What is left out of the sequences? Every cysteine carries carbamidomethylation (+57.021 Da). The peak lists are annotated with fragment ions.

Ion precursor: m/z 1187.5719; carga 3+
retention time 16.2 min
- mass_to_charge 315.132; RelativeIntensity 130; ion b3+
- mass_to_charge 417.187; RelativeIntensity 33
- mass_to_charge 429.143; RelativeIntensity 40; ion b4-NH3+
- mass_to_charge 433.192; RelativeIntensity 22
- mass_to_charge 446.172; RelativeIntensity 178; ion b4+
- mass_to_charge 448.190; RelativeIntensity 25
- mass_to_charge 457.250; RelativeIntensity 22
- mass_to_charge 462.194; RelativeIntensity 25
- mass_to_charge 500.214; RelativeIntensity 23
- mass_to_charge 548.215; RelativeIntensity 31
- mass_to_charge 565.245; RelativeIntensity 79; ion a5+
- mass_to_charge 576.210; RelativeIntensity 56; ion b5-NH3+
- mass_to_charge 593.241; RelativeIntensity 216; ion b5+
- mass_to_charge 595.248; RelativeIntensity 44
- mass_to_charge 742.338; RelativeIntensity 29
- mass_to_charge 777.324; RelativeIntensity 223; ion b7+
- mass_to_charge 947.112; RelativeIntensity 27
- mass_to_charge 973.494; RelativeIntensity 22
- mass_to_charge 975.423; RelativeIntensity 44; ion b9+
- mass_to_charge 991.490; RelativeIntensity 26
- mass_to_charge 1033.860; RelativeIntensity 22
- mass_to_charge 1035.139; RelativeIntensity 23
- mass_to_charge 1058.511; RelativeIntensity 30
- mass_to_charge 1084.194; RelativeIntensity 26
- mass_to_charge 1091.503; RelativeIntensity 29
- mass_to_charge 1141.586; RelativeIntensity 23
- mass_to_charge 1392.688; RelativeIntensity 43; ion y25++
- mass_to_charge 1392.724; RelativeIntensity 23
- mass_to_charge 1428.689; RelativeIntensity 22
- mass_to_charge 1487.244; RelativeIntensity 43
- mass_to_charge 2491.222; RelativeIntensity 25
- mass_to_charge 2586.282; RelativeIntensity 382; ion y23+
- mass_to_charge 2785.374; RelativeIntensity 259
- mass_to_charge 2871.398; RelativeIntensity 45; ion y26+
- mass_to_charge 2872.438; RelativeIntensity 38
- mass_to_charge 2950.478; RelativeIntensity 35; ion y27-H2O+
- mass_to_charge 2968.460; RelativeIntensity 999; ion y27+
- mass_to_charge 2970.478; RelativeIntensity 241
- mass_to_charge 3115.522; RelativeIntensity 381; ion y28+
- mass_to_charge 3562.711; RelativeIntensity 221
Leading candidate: NAEMFPSPTPPLVSPTAVIEEENDDSVREFSR
How sure: weak
Neutral mass: 3559.694 Da

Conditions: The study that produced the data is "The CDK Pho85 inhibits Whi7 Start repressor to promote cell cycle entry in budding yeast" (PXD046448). The sample was obtained from Saccharomyces cerevisiae. Sample conditions: genotype: wild type. The proteins had been digested by trypsin.